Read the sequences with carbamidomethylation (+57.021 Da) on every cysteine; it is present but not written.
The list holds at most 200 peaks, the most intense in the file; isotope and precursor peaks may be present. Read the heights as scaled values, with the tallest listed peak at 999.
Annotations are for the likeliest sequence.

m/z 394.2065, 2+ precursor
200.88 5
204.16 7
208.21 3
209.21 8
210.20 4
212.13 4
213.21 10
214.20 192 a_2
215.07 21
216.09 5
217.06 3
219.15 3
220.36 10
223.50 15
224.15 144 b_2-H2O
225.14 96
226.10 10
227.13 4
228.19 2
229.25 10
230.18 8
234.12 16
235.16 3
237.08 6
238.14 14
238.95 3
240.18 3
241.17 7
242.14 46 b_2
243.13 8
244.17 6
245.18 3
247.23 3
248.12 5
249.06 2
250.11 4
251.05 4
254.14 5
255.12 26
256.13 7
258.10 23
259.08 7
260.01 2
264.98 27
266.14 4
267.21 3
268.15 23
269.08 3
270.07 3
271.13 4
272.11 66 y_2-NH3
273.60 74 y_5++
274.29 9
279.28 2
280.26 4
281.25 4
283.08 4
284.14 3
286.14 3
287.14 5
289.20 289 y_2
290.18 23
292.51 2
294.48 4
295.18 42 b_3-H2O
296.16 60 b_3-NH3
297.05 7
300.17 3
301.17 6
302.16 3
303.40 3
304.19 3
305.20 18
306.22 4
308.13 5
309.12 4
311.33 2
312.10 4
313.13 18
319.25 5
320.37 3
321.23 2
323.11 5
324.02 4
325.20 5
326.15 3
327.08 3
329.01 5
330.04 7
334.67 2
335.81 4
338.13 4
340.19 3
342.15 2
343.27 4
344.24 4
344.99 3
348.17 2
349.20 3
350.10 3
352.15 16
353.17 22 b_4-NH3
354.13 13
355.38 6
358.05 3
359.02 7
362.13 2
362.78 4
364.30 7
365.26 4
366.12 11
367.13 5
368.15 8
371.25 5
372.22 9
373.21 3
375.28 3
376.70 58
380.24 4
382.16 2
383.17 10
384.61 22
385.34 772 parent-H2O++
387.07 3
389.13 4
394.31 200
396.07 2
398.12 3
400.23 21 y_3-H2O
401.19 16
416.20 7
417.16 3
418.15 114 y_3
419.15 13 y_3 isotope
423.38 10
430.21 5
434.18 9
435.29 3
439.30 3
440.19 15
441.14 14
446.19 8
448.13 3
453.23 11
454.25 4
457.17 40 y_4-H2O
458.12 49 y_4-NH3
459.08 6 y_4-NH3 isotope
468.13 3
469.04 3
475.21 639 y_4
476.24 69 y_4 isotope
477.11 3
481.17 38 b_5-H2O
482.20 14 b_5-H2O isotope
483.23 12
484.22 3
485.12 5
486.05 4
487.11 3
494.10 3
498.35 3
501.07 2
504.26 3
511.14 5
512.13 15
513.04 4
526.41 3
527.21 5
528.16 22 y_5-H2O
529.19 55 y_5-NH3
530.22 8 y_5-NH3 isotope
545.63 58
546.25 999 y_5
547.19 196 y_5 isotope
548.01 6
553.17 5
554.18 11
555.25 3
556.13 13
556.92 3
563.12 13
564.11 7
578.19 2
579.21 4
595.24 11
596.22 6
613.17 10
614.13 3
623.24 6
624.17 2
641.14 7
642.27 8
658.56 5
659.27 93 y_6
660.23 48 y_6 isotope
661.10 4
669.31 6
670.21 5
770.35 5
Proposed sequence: QLAGENR
Confidence: 99%
PTMs: none
Precursor error: +0.0 ppm
Explained intensity: 74%
Source protein: ATP synthase subunit delta (atpH, P37811)
Location: 175-181
Measured neutral mass: 786.398 Da

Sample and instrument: Sample source (organism): Bacillus subtilis subsp. subtilis NCIB 3610 = ATCC 6051 = DSM 10. Conditions of this sample: strain: NCIB 3610; material: pellicle biofilm cells; time: 32 h. The digestion used trypsin. Dissociation method: HCD. The fragment scans are low resolution (about ±0.5 m/z).